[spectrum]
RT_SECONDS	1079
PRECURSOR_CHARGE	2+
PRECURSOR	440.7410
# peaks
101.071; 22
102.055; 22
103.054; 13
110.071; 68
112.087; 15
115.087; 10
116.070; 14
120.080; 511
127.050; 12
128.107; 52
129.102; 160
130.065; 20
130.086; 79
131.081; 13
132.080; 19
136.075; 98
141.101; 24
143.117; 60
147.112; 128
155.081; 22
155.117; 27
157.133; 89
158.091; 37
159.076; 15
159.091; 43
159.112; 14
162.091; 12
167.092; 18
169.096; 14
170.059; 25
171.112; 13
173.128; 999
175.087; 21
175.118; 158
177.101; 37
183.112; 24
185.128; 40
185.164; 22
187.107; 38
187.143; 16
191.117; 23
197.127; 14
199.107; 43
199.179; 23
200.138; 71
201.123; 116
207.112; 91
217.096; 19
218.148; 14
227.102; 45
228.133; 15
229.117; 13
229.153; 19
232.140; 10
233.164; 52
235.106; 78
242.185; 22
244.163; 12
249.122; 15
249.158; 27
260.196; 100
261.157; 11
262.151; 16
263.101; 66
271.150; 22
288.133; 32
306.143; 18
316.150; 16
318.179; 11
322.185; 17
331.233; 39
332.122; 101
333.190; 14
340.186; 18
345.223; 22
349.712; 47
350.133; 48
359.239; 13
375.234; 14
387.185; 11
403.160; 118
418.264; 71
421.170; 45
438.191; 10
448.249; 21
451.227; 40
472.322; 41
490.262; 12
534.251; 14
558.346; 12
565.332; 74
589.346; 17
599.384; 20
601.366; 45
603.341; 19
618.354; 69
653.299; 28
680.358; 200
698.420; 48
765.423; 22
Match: SLDFSALK (confidence 0.99)
PTMs: none | Formula: C40H65N9O13 | Calculated mass: 879.4702 Da | Error: -3.1 ppm | Explained intensity: 60% | Observed mass: 879.467 Da | Order not fixed by the main ion series: S1-L2
Annotation:
m/z 120.080: immonium F
m/z 129.102: y1-H2O+
m/z 130.086: y1-NH3+
m/z 131.081: internal-SA-CO
m/z 147.112: y1+
m/z 157.133: internal-AL-CO
m/z 159.076: internal-SA
m/z 173.128: a2+
m/z 183.112: b2-H2O+
m/z 185.128: internal-AL
m/z 201.123: b2+
m/z 207.112: internal-FS-CO
m/z 217.096: internal-FS-H2O
m/z 229.117: internal-LD
m/z 235.106: internal-FS
m/z 242.185: y2-H2O+
m/z 260.196: y2+
m/z 263.101: internal-DF
m/z 288.133: internal-FSA-H2O
m/z 306.143: internal-FSA
m/z 316.150: b3+
m/z 331.233: y3+
m/z 332.122: internal-DFS-H2O
m/z 350.133: internal-DFS
m/z 418.264: y4+
m/z 421.170: internal-DFSA
m/z 565.332: y5+
m/z 680.358: y6+

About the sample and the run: Digest: trypsin. Instrument: Q Exactive HF (fragmentation by HCD).